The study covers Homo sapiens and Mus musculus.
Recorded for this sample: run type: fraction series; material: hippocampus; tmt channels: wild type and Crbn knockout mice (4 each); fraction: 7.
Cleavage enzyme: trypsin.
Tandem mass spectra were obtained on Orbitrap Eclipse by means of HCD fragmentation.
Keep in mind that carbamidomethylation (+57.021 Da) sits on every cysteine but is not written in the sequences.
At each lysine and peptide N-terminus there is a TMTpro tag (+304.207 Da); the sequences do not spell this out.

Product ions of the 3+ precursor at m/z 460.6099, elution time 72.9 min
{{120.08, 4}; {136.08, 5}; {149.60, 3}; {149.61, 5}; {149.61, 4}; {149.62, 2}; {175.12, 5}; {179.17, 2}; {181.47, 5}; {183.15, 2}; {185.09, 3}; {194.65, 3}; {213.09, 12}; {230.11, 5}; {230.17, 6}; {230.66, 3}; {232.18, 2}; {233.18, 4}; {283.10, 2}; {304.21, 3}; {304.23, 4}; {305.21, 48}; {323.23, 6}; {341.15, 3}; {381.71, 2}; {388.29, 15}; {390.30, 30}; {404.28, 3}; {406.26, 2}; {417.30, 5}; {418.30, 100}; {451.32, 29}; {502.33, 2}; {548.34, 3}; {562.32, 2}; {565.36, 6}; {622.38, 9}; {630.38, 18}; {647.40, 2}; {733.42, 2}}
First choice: LPDQGNK, confident, 98%
Chemical formula: C48[13C]14H104N12[15N]4O18
Error: +0.9 ppm
Intensity explained: 71%
Bond coverage: 5 of 6
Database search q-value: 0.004
Source protein: Large ribosomal subunit protein mL48 (Mrpl48, Q8JZS9)
Protein positions: 136-142
Observed mass: 1378.808 Da
Stretches of unproven order: P2-D3
Explained peaks:
| m/z | ion |
|---|---|
| 185.09 | internal PD-CO |
| 213.09 | internal PD |
| 305.21 | whole tag |
| 341.15 | internal PDQ |
| 390.30 | a1 |
| 418.30 | b1 |
| 451.32 | y1 |
| 548.34 | y2-NH3 |
| 565.36 | y2 |
| 622.38 | y3 |
| 630.38 | b3 |
| 733.42 | y4-NH3 |